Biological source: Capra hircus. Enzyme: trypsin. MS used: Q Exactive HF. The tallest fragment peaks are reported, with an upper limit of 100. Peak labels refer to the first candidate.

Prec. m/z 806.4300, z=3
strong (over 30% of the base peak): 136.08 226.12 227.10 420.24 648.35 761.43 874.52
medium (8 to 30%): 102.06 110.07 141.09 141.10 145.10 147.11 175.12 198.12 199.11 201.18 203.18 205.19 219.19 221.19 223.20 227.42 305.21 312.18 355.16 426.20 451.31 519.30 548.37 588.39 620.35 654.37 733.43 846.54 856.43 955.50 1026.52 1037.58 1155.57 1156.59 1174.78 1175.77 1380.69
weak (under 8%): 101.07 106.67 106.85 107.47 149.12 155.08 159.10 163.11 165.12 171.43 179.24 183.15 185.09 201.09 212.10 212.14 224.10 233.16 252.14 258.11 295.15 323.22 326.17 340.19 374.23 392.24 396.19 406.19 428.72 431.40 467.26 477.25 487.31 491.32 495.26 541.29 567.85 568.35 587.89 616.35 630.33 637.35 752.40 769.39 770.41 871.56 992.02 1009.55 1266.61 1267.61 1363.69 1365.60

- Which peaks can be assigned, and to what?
  175.12: y1 +R
312.18: y2 +H
541.29: y4 +TQ
654.37: y5 +L
769.39: y6 +D
856.43: y7 +S
428.72: y7²⁺
955.50: y8 +V
1026.52: y9 +A
1155.57: y10 +E
1380.69: y12 +PQ
420.24: b1 +[iTRAQ8plex]-D
519.30: b2 +V
648.35: b3 +E
761.43: b4 +L
874.52: b5 +L
1037.58: b6 +Y
295.15: y2-NH3
212.10: y3-NH3²⁺
637.35: y5-NH3
1266.61: y11-NH3
630.33: b3-H2O
392.24: a1
491.32: a2
620.35: a3
198.12: PQ-CO internal
201.09: EA internal
226.12: PQ internal
258.11: QE internal
355.16: PQE internal
426.20: PQEA internal
101.07: imm Q
102.06: imm E
110.07: imm H
136.08: imm Y
305.21: whole tag
1267.61: y11-NH3 M+1

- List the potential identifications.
  1. [iTRAQ8plex]-DVELLYPQEAVSDLTQHR | 90%

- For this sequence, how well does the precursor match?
  The deviation from the calculated m/z of 806.4253 is +5.8 ppm.

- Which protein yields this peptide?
  Inter-alpha-trypsin inhibitor heavy chain H1 (A0A8C2SJM5), residues 481 to 498; the same sequence is also encoded elsewhere (other genes: 1).

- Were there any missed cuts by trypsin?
  No missed cleavages.